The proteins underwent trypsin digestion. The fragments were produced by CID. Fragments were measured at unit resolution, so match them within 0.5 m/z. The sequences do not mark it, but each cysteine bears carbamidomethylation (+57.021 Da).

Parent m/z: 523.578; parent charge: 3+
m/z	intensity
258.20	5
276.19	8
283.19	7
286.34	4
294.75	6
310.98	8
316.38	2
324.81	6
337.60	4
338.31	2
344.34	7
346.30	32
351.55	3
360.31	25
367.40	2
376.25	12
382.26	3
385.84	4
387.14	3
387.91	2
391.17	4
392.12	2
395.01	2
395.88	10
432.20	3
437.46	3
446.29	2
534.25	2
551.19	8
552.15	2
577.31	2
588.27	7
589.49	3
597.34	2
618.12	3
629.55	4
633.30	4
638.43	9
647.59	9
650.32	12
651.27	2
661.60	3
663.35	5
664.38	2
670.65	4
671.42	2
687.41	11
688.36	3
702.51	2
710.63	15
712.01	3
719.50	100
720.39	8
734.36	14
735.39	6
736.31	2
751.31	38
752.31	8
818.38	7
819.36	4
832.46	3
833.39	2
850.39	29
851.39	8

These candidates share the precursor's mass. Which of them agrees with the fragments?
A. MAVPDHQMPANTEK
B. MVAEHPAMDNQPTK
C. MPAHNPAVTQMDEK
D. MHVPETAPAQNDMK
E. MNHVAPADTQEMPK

The answer is C, MPAHNPAVTQMDEK. b and y ions that find a matching peak: 6 for A, 7 for B, 16 for C, 5 for D and 7 for E.

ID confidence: confident
Peak assignments: y2 276.19, y3 391.17, y5 650.32, y6 751.31, y6²⁺ 376.25, y7 850.39, y13²⁺ 719.50, b5 551.19, b7²⁺ 360.31, b8 818.38, b12²⁺ 647.59, y5-NH3 633.30, y6-NH3 734.36, b5-NH3 534.25, b12-H2O²⁺ 638.43, b5 isotope 552.15, y5 isotope 651.27, y6-NH3 isotope 735.39, y6 isotope 752.31, b8 isotope 819.36, y7 isotope 851.39